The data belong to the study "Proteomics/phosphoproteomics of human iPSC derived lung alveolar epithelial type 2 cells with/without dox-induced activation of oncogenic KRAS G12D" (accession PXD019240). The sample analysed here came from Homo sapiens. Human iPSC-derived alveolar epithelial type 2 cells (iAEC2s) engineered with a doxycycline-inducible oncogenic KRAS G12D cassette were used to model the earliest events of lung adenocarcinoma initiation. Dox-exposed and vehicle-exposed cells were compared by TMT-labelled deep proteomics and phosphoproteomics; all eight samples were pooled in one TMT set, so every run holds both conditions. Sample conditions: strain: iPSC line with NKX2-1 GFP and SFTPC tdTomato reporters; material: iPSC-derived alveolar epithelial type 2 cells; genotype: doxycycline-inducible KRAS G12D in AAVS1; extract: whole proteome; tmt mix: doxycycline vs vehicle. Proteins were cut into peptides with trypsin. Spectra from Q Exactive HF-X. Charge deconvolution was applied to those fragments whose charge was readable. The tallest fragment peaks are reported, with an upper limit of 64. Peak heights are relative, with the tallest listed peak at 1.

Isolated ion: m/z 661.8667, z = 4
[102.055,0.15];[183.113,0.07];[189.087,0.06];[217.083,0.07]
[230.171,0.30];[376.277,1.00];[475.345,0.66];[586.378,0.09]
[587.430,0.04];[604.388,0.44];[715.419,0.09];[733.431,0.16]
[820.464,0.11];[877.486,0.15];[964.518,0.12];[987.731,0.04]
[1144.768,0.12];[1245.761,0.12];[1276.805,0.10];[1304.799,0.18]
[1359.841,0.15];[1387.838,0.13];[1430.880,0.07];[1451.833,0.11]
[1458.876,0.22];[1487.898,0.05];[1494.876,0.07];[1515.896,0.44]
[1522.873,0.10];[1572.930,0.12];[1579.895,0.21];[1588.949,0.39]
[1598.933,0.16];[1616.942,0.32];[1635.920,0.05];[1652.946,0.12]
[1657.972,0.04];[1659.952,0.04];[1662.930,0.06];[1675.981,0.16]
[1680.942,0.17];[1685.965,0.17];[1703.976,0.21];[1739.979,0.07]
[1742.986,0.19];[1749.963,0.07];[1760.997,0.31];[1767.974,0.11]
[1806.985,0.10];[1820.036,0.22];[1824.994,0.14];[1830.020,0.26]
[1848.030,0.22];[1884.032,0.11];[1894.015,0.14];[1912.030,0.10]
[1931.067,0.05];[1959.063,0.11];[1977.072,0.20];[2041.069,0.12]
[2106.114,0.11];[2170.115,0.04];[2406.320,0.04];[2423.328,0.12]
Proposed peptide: (+229.16)-K(+229.16)AK(+229.16)EC(+57.02)M(+15.99)AGTSGSEEVK(+229.16), almost certain, 99%
Mods: a TMT 6/10/11-plex tag on the N-terminus, a TMT 6/10/11-plex tag on K1, a TMT 6/10/11-plex tag on K3, carbamidomethylation on C5, oxidation on M6 and a TMT 6/10/11-plex tag on K16
Monoisotopic mass: 2643.4383 Da
Error: -0.2 ppm
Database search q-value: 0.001
Source protein: Kinectin (KTN1, Q86UP2)
Protein positions: 1101-1116
Species: Homo sapiens
Observed mass: 2643.438 Da
Order taken from the database: A2-E4
Assigned peaks: [(102.055, "immonium E"), (189.087, "int. TS"), (217.083, "int. SE"), (230.171, "tag ion"), (376.277, "y1+"), (475.345, "y2+"), (586.378, "y3-H2O+"), (587.430, "b1+"), (604.388, "y3+"), (715.419, "y4-H2O+"), (733.431, "y4+"), (820.464, "y5+"), (877.486, "y6+"), (964.518, "y7+"), (987.731, "a3+"), (1144.768, "b4+"), (1276.805, "a5+"), (1304.799, "b5+"), (1387.838, "b6-CH4SO+"), (1451.833, "b6+"), (1458.876, "b7-CH4SO+"), (1494.876, "a7+"), (1515.896, "b8-CH4SO+"), (1522.873, "b7+"), (1579.895, "b8+"), (1616.942, "b9-CH4SO+"), (1652.946, "a9+"), (1662.930, "b9-H2O+"), (1680.942, "b9+"), (1703.976, "b10-CH4SO+"), (1739.979, "a10+"), (1749.963, "b10-H2O+"), (1760.997, "b11-CH4SO+"), (1767.974, "b10+"), (1806.985, "b11-H2O+"), (1824.994, "b11+"), (1848.030, "b12-CH4SO+"), (1884.032, "a12+"), (1894.015, "b12-H2O+"), (1912.030, "b12+"), (1977.072, "b13-CH4SO+"), (2041.069, "b13+"), (2106.114, "b14-CH4SO+"), (2170.115, "b14+")]